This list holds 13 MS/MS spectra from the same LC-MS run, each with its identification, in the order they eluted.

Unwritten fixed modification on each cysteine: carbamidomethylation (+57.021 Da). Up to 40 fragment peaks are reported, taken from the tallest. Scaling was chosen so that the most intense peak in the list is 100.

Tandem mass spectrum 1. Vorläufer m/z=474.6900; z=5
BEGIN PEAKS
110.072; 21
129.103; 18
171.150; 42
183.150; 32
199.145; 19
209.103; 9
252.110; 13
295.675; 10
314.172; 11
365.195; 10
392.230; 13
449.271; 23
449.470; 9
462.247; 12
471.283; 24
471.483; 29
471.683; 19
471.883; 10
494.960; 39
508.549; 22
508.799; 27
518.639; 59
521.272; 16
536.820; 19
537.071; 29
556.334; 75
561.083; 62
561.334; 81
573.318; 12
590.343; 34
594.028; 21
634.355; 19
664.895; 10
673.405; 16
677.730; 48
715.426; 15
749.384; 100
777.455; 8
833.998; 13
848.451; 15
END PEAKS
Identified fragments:
- 673.405: y12++
- 449.271: y12+++
- 494.960: y13+++
- 777.455: y14++
- 518.639: y14+++
- 833.998: y15++
- 556.334: y15+++
- 594.028: y16+++
- 677.730: y19+++
- 715.426: y20+++
- 590.343: b6
- 295.675: b6++
- 664.895: y12-NH3++
- 573.318: b6-NH3
- 471.283: p-NH3^5
- 209.103: int AH
- 252.110: int GGH
- 365.195: int IGGH
- 462.247: int PIGGH
- 110.072: imm. H
- 471.483: p-NH3^5 isotope
- 471.683: p-NH3^5 2nd isotope
- 471.883: p-NH3^5 3rd isotope
Hits:
* KPIGGHILAHASTTRISLRKGR	probable, 90%

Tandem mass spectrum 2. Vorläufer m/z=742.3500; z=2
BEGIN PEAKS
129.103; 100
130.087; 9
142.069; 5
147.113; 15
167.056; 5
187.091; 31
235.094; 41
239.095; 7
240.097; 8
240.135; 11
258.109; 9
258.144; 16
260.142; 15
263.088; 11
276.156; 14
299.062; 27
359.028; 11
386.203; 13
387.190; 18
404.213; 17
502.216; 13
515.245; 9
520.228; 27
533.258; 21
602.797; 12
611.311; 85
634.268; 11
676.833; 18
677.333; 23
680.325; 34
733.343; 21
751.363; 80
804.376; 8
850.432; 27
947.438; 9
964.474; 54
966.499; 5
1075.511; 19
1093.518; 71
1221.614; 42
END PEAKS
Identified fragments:
- 147.113: y1
- 276.156: y2
- 404.213: y3
- 533.258: y4
- 680.325: y5
- 751.363: y6
- 850.432: y7
- 964.474: y8
- 1093.518: y9
- 1221.614: y10
- 611.311: y10++
- 676.833: y11++
- 263.088: b2
- 520.228: b4
- 634.268: b5
- 733.343: b6
- 804.376: b7
- 129.103: y1-H2O
- 130.087: y1-NH3
- 258.144: y2-H2O
- 386.203: y3-H2O
- 387.190: y3-NH3
- 515.245: y4-H2O
- 1075.511: y9-H2O
- 602.797: y10-NH3++
- 502.216: b4-H2O
- 235.094: a2
- 240.097: int EQ-H2O
- 258.109: int EQ
- 260.142: int MK
- 677.333: y11++ isotope
Hits:
* MMKENVAFEQEK	secure, 99%

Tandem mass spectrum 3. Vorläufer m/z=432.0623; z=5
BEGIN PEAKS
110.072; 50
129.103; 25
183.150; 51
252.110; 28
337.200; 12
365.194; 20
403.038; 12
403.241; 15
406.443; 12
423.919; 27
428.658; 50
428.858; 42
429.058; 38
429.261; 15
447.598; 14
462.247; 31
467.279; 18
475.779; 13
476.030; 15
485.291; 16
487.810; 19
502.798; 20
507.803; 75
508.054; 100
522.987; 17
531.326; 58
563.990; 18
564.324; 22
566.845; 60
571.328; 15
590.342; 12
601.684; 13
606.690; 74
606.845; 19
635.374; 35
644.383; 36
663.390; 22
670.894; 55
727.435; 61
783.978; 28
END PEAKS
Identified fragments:
- 487.810: y8++
- 531.326: y9++
- 566.845: y10++
- 635.374: y11++
- 423.919: y11+++
- 670.894: y12++
- 447.598: y12+++
- 727.435: y13++
- 485.291: y13+++
- 783.978: y14++
- 522.987: y14+++
- 606.690: y17+++
- 644.383: y18+++
- 406.443: y19^5
- 590.342: b6
- 129.103: y1-H2O
- 428.658: p-NH3^5
- 252.110: int GGH
- 365.194: int IGGH
- 462.247: int PIGGH
- 110.072: imm. H
- 428.858: p-NH3^5 isotope
- 429.058: p-NH3^5 2nd isotope
- 429.261: p-NH3^5 3rd isotope
Hits:
* KPIGGHILAHASTTRISLRK	probable, 90%

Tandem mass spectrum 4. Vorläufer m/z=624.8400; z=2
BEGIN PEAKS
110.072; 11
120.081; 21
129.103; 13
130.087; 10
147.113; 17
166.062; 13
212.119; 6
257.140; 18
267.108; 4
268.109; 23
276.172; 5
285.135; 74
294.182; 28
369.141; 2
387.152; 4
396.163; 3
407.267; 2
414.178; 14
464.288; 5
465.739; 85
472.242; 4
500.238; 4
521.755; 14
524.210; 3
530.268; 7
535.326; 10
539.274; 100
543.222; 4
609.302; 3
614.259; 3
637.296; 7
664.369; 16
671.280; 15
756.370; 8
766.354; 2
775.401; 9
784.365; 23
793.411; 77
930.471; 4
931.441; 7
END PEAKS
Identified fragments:
- 147.113: y1
- 294.182: y2
- 407.267: y3
- 535.326: y4
- 664.369: y5
- 793.411: y6
- 129.103: y1-H2O
- 130.087: y1-NH3
- 276.172: y2-H2O
- 775.401: y6-H2O
- 369.141: int EEQ-H2O
- 387.152: int EEQ
- 500.238: int EEQL
- 120.081: imm. F
Hits:
* (carb)-QKREEQLFK	secure, 99%

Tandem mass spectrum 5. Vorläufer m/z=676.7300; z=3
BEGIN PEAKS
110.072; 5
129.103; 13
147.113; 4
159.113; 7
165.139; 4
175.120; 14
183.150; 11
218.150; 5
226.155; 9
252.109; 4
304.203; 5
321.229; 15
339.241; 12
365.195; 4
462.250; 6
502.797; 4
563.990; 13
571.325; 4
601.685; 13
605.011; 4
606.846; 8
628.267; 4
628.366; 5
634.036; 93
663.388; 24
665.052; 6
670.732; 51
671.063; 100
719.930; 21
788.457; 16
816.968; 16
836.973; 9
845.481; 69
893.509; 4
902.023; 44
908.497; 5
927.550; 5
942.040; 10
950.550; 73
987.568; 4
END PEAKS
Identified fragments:
- 175.120: y1
- 502.797: y9++
- 571.325: y10++
- 606.846: y11++
- 663.388: y12++
- 719.930: y13++
- 788.457: y14++
- 816.968: y15++
- 845.481: y16++
- 563.990: y16+++
- 902.023: y17++
- 601.685: y17+++
- 950.550: y18++
- 634.036: y18+++
- 226.155: b2
- 339.241: b3
- 927.550: b18++
- 987.568: y9-NH3
- 836.973: y16-NH3++
- 893.509: y17-NH3++
- 942.040: y18-NH3++
- 321.229: b3-H2O
- 670.732: p-H2O+++
- 671.063: p-NH3+++
- 252.109: int GGH
- 365.195: int IGGH
- 462.250: int PIGGH
- 110.072: imm. H
Hits:
* KPIGGHILAHASTTRISLR	probable, 90%

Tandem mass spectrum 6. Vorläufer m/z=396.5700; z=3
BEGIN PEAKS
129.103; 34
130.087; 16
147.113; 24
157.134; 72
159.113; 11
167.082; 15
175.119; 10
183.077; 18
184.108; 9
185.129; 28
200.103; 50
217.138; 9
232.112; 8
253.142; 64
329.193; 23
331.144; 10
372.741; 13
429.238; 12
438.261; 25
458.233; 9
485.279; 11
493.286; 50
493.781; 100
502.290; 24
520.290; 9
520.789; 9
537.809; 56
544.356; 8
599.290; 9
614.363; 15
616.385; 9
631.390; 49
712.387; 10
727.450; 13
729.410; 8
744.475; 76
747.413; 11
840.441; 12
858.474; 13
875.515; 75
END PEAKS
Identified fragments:
- 147.113: y1
- 544.356: y4
- 631.390: y5
- 744.475: y6
- 372.741: y6++
- 875.515: y7
- 438.261: y7++
- 502.290: y8++
- 537.809: y9++
- 185.129: b2
- 129.103: y1-H2O
- 130.087: y1-NH3
- 614.363: y5-NH3
- 727.450: y6-NH3
- 493.286: y8-H2O++
- 493.781: y8-NH3++
- 157.134: a2
- 200.103: int AQ
- 331.144: int AQM
Hits:
* LAQMLSRLQK	secure, 99%

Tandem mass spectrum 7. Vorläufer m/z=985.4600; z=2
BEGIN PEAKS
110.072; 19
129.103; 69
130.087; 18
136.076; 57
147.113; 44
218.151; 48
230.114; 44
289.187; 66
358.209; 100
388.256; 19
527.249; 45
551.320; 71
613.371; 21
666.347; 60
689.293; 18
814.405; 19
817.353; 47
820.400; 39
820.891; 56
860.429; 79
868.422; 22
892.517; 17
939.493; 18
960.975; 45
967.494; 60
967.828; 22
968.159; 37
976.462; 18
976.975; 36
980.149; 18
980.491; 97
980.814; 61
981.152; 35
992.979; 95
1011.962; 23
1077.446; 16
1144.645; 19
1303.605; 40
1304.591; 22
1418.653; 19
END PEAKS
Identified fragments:
- 147.113: y1
- 218.151: y2
- 289.187: y3
- 388.256: y4
- 551.320: y5
- 666.347: y6
- 892.517: y8
- 689.293: b6
- 817.353: b7
- 1077.446: b9
- 1303.605: b11
- 1418.653: b12
- 129.103: y1-H2O
- 130.087: y1-NH3
- 976.462: p-NH3++
- 110.072: imm. H
- 136.076: imm. Y
Hits:
* AYTSEHQMELLDYVAAK at M+1	probable, 85%

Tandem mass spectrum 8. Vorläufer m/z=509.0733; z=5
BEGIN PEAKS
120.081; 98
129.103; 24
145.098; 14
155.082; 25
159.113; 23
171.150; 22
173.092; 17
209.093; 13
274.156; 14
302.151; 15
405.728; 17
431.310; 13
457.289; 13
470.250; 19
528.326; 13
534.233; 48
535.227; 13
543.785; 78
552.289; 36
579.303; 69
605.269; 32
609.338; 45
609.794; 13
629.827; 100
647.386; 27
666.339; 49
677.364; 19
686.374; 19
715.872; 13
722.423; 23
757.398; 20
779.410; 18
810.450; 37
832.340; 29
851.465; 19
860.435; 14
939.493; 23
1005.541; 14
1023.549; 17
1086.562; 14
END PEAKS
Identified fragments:
- 431.310: y3
- 647.386: y5
- 810.450: y6
- 405.728: y6++
- 939.493: y7
- 470.250: y7++
- 1086.562: y8
- 543.785: y8++
- 579.303: y9++
- 629.827: y10++
- 686.374: y11++
- 1023.549: b10
- 129.103: y1-H2O
- 677.364: y11-H2O++
- 779.410: y13-H2O++
- 609.338: b6-H2O
- 722.423: b7-H2O
- 851.465: b8-H2O
- 1005.541: b10-H2O
- 173.092: a2
- 155.082: int PG
- 302.151: int PGF
- 120.081: imm. F
Hits:
* EAANKLIEPGFLTAFEYSEKRK	probable, 90%

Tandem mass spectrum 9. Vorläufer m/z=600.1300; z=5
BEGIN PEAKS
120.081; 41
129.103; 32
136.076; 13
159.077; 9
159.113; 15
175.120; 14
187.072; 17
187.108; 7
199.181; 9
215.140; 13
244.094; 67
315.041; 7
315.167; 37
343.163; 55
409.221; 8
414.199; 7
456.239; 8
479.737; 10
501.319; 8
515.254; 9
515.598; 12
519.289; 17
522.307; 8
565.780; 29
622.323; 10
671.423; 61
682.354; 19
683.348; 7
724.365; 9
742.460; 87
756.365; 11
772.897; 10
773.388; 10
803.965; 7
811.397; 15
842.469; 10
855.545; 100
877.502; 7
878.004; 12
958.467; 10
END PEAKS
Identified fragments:
- 175.120: y1
- 519.289: y4
- 682.354: y5
- 811.397: y6
- 958.467: y7
- 479.737: y7++
- 515.254: y8++
- 565.780: y9++
- 622.323: y10++
- 724.365: y12++
- 772.897: y13++
- 515.598: y13+++
- 803.965: b15++
- 877.502: b16++
- 187.108: a2
- 120.081: imm. F
- 136.076: imm. Y
- 878.004: b16++ isotope
Hits:
* VDKIKEAANKLIEPGFLTAFEYSEKR	probable, 90%

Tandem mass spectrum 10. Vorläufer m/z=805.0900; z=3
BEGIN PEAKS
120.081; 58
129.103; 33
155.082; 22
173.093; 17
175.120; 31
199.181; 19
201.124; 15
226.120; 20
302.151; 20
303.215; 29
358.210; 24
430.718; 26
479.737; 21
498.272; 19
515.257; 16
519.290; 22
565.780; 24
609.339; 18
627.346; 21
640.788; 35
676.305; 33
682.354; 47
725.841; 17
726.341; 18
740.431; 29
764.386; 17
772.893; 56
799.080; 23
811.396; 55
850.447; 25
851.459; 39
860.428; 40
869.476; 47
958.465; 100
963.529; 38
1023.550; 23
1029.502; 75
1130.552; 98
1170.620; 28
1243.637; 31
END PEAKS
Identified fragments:
- 175.120: y1
- 303.215: y2
- 519.290: y4
- 682.354: y5
- 811.396: y6
- 958.465: y7
- 479.737: y7++
- 1029.502: y8
- 515.257: y8++
- 1130.552: y9
- 565.780: y9++
- 1243.637: y10
- 772.893: y13++
- 627.346: b6
- 740.431: b7
- 869.476: b8
- 1023.550: b10
- 1170.620: b11
- 764.386: y13-NH3++
- 609.339: b6-H2O
- 851.459: b8-H2O
- 173.093: a2
- 799.080: p-H2O+++
- 155.082: int PG
- 302.151: int PGF
- 120.081: imm. F
Hits:
* EAANKLIEPGFLTAFEYSEKR	secure, 99%

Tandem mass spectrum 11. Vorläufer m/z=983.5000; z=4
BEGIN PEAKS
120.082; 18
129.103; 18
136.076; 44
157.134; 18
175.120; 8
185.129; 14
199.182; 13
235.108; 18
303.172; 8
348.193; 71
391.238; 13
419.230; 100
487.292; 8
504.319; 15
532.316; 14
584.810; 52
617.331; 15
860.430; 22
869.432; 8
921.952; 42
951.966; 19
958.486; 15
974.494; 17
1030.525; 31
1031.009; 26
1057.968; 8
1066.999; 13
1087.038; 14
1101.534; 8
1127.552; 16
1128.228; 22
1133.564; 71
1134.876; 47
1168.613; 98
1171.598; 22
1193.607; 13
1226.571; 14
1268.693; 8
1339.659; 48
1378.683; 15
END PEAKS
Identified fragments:
- 175.120: y1
- 958.486: y7
- 1168.613: y9
- 584.810: y9++
- 1133.564: y29+++
- 185.129: b2
- 348.193: b3
- 419.230: b4
- 532.316: b5
- 157.134: a2
- 391.238: a4
- 504.319: a5
- 235.108: int YA
- 487.292: int ILPY
- 120.082: imm. F
- 136.076: imm. Y
Hits:
* ALYAIPGLDYVSHEDILPYTSTDQVPIQHELFER at M+1	probable, 90%

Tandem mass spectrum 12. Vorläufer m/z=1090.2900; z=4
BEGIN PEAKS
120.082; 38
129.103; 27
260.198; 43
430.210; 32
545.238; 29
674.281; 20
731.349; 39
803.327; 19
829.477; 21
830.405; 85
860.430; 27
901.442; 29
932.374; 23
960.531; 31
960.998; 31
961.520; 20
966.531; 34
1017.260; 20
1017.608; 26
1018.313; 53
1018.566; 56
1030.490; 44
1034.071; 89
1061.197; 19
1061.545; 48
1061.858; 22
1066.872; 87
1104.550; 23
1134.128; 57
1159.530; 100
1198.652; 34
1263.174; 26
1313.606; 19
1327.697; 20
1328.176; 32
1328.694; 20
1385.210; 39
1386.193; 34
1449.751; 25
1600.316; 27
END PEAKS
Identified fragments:
- 260.198: y2
- 829.477: y8
- 966.531: y9
- 960.531: y17++
- 1034.071: y18++
- 1134.128: y20++
- 1198.652: y21++
- 1263.174: y22++
- 1327.697: y23++
- 1385.210: y24++
- 1066.872: y28+++
- 731.349: b6
- 830.405: b7
- 901.442: b8
- 1030.490: b9
- 1159.530: b10
- 1313.606: b12
- 129.103: y1-H2O
- 430.210: int PGFQ
- 545.238: int PGFQD
- 674.281: int PGFQDE
- 120.082: imm. F
Hits:
* MKEDQVVAEEPGFQDEEESLFQDIDLLQKHGINVADIK at M+1	probable, 90%

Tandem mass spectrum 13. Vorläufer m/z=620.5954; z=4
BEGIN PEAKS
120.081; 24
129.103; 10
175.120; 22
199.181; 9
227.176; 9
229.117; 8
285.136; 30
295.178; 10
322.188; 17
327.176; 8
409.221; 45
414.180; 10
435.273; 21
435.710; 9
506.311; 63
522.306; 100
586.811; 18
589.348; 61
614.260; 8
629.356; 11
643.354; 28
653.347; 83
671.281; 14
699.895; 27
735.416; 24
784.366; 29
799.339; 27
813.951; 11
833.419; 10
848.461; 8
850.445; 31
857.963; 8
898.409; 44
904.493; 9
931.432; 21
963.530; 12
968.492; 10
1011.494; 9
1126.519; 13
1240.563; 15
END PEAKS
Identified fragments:
- 175.120: y1
- 322.188: y2
- 435.273: y3
- 506.311: y4
- 653.347: y5
- 327.176: y5++
- 968.492: y8
- 285.136: b2
- 414.180: b3
- 614.260: b5
- 671.281: b6
- 784.366: b7
- 931.432: b8
- 586.811: b10++
- 643.354: b11++
- 699.895: b12++
- 813.951: b14++
- 589.348: y5-CH4SO
- 295.178: y5-CH4SO++
- 904.493: y8-CH4SO
- 848.461: b15-H2O++
- 199.181: int LL-CO
- 227.176: int LL
- 120.081: imm. F
Hits:
* FHEEAGIFKLLIIDSIM(ox)ALFR	secure, 99%
Likely interfering peptide: FNVDHDAVLDNVLYAR (3+), giving y3 409.221, y4 522.306, y6 735.416, b7 799.339, y7 850.445, b8 898.409, y8 963.530, b9 1011.494, b10 1126.519, b11 1240.563

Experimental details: Taxonomy: Homo sapiens. Protein digestion was performed with trypsin. MS/MS fragmentation: HCD.